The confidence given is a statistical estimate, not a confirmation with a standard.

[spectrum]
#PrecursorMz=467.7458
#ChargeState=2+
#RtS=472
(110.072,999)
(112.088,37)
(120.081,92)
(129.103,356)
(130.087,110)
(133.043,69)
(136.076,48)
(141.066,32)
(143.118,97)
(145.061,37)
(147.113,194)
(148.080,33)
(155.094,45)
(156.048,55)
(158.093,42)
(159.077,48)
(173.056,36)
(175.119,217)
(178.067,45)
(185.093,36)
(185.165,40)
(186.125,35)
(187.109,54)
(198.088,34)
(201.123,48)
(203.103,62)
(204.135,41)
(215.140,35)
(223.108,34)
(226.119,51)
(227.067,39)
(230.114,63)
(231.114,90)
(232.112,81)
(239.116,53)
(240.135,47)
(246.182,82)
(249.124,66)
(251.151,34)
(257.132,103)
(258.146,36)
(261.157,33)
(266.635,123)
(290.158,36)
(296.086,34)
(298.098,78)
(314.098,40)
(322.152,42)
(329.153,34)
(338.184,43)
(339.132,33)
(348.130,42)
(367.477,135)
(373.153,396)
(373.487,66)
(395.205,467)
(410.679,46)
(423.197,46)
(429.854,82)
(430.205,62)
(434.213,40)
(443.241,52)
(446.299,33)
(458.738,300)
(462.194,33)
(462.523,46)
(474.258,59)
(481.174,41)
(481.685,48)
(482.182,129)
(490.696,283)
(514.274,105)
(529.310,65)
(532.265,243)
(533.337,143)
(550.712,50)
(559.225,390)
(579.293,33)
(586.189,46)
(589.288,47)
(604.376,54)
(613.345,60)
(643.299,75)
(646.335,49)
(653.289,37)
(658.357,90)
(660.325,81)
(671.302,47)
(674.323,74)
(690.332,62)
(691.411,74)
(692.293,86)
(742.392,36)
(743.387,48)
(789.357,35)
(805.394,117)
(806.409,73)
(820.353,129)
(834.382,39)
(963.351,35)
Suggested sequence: QDSASTVVK
Confidence in the match: firm, 99%
Other contenders: nothing close
Modified residues: none
Formula: C38H67N11O16
Calculated mass: 933.4767 Da
Precursor mass error: +0.3 ppm
Matched intensity: 22%
Bonds covered: 6 of 8
Source protein: IQ motif-containing GTPase-activating protein 2 (iqgap2, A2CE93)
Taxon: Danio rerio
Neutral mass: 933.477 Da
Peptide ends: one end was not made by the enzyme
Residues whose order the peaks leave open: Q1-D2, T6-V7
Annotation:
129.103  y1-H2O+
130.087  y1-NH3+
147.113  y1+
215.140  y4-NH3++
227.067  b2-NH3+
246.182  y2+
314.098  b3-NH3+
395.205  y8-NH3++
446.299  y4+
458.738  p-H2O++
533.337  y5+
604.376  y6+
671.302  b7-H2O+
691.411  y7+

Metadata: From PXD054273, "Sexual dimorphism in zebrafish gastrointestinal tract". The specimen is from Danio rerio. Recorded for this sample: material: gastrointestinal tract. Proteolysis: trypsin. MS instrument: Q Exactive HF | fragmentation: HCD.